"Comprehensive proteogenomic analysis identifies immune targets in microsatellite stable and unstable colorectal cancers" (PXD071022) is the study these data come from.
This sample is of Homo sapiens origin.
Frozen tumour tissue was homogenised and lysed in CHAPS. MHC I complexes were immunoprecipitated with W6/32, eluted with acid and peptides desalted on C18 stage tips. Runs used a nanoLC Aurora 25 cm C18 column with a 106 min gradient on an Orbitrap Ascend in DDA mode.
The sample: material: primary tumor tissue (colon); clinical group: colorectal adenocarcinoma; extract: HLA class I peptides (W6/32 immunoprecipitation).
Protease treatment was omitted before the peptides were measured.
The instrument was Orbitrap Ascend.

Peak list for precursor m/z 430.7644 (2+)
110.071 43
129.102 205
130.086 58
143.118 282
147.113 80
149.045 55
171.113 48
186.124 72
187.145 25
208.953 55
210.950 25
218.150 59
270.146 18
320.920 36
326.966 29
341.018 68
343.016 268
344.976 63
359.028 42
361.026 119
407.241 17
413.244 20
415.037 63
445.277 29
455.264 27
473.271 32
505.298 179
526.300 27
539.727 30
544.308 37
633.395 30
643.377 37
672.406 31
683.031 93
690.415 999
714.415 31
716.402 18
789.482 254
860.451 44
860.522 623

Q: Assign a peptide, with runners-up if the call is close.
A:
1. AVGKSSIAK | confident, 99%

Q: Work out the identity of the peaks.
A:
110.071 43 unknown
129.102 205 y1-H2O
130.086 58 y1-NH3
143.118 282 a2
147.113 80 y1
149.045 55 unknown
171.113 48 b2
186.124 72 internal-GK
187.145 25 unknown
208.953 55 unknown
210.950 25 unknown
218.150 59 y2
270.146 18 unknown
320.920 36 unknown
326.966 29 unknown
341.018 68 unknown
343.016 268 unknown
344.976 63 unknown
359.028 42 unknown
361.026 119 unknown
407.241 17 unknown
413.244 20 unknown
415.037 63 unknown
445.277 29 unknown
455.264 27 unknown
473.271 32 unknown
505.298 179 y5
526.300 27 unknown
539.727 30 unknown
544.308 37 unknown
633.395 30 y6
643.377 37 b7
672.406 31 y7-H2O
683.031 93 unknown
690.415 999 y7
714.415 31 b8
716.402 18 unknown
789.482 254 y8
860.451 44 unknown
860.522 623 precursor

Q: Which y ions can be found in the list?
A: y1, y2, y5, y6, y7 and y8.

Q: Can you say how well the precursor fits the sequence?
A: The error is +1.8 ppm relative to the theoretical m/z of 430.7636.

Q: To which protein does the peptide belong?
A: Adenylate kinase 7 (AK7, Q96M32), residues 377 to 385.